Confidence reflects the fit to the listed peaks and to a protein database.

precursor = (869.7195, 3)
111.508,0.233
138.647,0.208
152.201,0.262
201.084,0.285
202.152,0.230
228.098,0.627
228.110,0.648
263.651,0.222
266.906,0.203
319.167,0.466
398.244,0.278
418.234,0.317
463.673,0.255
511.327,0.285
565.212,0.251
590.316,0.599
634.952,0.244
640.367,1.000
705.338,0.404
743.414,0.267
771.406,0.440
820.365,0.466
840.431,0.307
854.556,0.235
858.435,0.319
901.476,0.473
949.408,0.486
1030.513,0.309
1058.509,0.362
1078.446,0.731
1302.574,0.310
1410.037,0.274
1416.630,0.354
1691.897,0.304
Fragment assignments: y3 319.167; y4 418.234; y6 590.316; y7 705.338; y8 820.365; y9 949.408; y10 1078.446; b3 398.244; b4 511.327; b5 640.367; b6 771.406; b7 858.435; b9 1058.509; b11 1302.574; b12 1416.630; b7-H2O 840.431; a6 743.414; a9 1030.513; int. AE 201.084
Best match: RQILEMSAEEDNLEEDDTAVSGR - 99%
Modified residues: none | Monoisotopic mass: 2606.1766 Da | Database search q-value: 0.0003 | Source protein: Protein bassoon (Bsn, O88737) | Position in protein: 859-881

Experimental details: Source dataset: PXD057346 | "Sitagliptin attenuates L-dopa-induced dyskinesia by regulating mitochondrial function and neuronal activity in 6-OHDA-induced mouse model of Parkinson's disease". Sampled organism(s): Mus musculus. Protease for the digest: trypsin. Acquisition details: instrument Orbitrap Exploris 240, fragmentation HCD.